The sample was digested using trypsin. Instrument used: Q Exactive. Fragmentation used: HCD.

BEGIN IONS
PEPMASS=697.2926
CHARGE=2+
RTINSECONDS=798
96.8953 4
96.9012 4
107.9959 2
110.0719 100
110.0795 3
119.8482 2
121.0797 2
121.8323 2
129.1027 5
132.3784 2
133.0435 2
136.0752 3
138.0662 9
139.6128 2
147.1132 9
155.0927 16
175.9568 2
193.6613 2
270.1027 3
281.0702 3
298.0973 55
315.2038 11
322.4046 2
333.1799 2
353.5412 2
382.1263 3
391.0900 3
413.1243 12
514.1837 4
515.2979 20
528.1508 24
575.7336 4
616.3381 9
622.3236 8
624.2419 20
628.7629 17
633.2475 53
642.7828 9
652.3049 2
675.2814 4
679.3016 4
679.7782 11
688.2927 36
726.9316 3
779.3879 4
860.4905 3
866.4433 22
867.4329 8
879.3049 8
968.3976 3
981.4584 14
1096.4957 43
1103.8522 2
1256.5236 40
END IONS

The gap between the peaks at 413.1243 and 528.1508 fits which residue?
Gap 115.0265: aspartate (D), residue mass 115.0269.

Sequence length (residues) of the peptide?
Length: 11 residues.

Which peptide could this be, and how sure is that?
HC(+57.02)DDSYTPRDK
Estimated probability: 0.99
Competing matches: none close

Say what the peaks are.
imm. H: 110.0719
b2: 298.0973
y9: 1096.4957
y10: 1256.5236
prec-H2O++: 688.2927
b4: 528.1508
y7: 866.4433
y4: 515.2979
b10++: 624.2419
y10++: 628.7629
y8: 981.4584
b3: 413.1243
y5: 616.3381
y1: 147.1132
b7: 879.3049
y1-H2O: 129.1027
a2: 270.1027
imm. Y: 136.0752
internal-C(+57.02)DD: 391.0900
imm. C(cam): 133.0435